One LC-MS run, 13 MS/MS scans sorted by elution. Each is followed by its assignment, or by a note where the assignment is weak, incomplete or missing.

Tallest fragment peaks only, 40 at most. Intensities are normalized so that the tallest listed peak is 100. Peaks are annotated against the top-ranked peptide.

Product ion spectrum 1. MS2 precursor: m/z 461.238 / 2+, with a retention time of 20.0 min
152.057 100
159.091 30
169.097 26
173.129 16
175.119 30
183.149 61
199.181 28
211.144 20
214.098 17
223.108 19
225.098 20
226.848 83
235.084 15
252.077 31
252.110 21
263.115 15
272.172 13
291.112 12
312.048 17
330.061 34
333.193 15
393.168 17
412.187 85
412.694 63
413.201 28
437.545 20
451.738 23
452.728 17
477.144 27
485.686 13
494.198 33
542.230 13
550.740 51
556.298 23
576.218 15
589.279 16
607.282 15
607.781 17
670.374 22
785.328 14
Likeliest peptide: no confident match

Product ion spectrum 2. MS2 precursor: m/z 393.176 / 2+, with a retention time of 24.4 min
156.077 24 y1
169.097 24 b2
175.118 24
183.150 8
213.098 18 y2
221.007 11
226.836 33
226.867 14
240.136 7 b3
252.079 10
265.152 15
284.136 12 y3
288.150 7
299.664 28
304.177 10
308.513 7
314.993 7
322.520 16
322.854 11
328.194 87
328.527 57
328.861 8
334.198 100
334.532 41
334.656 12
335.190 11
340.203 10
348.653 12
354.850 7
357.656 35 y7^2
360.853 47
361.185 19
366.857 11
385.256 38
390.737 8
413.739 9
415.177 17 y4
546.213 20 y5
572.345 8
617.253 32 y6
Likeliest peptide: APAMMAGH (99%)
Modifications: none
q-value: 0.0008

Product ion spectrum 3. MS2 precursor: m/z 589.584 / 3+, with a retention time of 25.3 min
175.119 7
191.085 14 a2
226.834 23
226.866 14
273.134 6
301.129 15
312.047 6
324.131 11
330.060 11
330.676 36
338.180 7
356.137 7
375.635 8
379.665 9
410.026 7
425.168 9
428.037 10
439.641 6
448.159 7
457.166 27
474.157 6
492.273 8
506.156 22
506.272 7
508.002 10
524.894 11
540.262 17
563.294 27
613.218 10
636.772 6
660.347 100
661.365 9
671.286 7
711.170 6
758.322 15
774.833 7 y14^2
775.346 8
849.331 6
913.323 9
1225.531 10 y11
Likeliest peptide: SMGEHPSTSDQDNSFK (60%)

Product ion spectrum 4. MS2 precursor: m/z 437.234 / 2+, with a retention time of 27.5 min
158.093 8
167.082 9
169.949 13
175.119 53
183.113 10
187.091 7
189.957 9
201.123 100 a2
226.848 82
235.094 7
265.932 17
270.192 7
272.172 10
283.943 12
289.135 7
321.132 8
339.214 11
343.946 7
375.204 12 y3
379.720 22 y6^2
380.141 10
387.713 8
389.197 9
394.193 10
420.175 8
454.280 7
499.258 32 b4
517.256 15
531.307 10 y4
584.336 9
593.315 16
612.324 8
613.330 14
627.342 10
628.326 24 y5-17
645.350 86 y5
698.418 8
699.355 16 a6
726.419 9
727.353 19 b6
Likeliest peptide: DLNRPMK (99%)
Modifications: none
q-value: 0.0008

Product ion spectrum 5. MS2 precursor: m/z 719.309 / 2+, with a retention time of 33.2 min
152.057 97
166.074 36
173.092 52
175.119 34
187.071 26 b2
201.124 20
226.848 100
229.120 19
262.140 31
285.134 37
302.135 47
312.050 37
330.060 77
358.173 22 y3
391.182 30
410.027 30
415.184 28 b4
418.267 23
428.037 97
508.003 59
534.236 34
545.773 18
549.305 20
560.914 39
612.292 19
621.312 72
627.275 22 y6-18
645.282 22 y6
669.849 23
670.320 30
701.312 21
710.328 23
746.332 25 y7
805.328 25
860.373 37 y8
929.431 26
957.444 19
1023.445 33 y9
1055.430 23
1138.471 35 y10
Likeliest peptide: ADIDYNTSEAHTT (99%)
Modifications: none
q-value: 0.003

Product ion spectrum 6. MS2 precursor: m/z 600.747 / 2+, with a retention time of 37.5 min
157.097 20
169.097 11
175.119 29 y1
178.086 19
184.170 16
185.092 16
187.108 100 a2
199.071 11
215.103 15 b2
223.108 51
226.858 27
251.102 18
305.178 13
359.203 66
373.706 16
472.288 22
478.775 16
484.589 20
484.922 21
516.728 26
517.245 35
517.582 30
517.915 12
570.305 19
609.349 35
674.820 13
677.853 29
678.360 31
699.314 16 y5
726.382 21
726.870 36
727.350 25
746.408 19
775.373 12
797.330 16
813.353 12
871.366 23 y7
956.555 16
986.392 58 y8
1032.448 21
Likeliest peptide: DVDGDQ(+0.98)TYMR (65%)

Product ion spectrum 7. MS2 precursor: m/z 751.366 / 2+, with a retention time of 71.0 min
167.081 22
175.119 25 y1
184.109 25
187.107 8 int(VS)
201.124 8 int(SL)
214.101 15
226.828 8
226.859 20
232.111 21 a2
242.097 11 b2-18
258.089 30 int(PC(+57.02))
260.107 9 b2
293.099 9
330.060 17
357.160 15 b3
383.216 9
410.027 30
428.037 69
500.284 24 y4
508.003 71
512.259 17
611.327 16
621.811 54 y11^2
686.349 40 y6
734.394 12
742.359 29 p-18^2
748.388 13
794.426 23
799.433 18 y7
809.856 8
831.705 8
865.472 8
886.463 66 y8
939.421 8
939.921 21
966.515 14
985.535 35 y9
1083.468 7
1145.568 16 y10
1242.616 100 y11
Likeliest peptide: QMPC(+57.02)VSLGEPVER (99%)
Modifications: carbamidomethylation on C4
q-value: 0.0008

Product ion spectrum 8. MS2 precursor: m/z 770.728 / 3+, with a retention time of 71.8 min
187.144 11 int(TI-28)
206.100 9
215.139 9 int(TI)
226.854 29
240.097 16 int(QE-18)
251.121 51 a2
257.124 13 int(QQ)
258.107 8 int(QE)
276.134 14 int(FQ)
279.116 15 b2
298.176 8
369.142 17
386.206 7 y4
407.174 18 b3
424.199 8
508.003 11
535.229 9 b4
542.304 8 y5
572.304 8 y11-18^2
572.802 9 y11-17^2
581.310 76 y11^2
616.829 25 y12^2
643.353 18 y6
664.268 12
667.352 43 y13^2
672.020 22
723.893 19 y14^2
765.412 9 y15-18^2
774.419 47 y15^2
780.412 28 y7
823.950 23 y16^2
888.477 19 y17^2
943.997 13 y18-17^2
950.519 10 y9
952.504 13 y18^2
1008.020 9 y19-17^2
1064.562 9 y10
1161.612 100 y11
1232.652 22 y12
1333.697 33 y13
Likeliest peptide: MFQQEVTITAPNGLHTRPAAQ (99%)
Modifications: none
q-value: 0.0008

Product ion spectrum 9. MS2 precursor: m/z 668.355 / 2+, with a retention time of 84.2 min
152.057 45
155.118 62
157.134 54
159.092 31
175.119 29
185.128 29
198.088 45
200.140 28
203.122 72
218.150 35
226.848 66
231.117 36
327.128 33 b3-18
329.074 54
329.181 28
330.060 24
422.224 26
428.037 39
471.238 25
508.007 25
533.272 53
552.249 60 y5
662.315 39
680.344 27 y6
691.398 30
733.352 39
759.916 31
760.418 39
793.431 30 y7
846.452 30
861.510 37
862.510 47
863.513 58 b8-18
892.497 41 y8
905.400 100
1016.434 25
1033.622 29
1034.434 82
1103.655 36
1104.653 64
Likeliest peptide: ETNVVLKPGMTF (85%)
Modifications: none
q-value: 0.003

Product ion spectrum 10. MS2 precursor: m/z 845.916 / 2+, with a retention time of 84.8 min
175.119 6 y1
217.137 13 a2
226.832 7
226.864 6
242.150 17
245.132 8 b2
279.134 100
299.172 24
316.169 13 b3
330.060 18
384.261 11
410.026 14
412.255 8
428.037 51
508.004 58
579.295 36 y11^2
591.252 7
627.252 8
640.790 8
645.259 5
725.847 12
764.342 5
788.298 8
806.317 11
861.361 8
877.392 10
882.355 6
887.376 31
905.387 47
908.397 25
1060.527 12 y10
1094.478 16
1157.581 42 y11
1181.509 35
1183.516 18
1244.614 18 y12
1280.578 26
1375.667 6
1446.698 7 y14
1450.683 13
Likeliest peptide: MIAMSPPSDLSADSIR (90%)
Modifications: none
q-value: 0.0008

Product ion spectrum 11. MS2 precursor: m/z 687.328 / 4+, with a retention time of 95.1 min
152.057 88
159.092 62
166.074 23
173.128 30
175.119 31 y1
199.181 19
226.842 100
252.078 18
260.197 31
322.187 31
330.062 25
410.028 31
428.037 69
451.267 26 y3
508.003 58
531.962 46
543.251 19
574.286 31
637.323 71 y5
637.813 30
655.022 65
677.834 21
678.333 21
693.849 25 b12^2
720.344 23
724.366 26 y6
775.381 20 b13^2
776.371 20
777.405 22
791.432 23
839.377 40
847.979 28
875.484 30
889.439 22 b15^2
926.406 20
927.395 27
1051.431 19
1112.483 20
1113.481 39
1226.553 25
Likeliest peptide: KADETIDVYTHIYLDEDSGEYLR at M+1 (90%)
Modifications: none
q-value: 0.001

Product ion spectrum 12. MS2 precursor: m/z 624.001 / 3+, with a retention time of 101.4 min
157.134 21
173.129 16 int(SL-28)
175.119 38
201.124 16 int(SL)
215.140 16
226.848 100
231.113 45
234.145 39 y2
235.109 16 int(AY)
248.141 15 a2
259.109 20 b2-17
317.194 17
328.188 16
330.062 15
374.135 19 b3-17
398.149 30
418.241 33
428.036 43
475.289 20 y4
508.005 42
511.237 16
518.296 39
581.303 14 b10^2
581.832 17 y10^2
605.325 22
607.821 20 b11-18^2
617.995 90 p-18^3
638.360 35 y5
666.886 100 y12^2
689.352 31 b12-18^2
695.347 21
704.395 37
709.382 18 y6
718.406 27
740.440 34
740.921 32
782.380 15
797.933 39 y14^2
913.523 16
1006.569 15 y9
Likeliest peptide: QFDFGLRPSLAYLQSK (99%)
Modifications: none
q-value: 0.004

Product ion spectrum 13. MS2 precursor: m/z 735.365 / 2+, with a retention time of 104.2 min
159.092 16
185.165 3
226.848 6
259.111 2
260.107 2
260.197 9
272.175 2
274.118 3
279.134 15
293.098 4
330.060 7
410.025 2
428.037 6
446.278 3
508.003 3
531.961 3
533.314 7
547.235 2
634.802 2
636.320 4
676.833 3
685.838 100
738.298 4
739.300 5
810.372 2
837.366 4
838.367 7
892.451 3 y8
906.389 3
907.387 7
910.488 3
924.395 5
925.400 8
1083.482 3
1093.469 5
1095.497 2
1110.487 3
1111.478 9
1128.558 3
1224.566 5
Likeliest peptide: AFMQVVEADMLSK at M+1 (60%)

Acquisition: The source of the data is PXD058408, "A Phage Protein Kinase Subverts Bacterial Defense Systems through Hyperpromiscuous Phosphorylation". The sample comes from Escherichia coli. The sample: material: cells. Proteolytic enzyme: trypsin. Spectra were acquired by HCD fragmentation.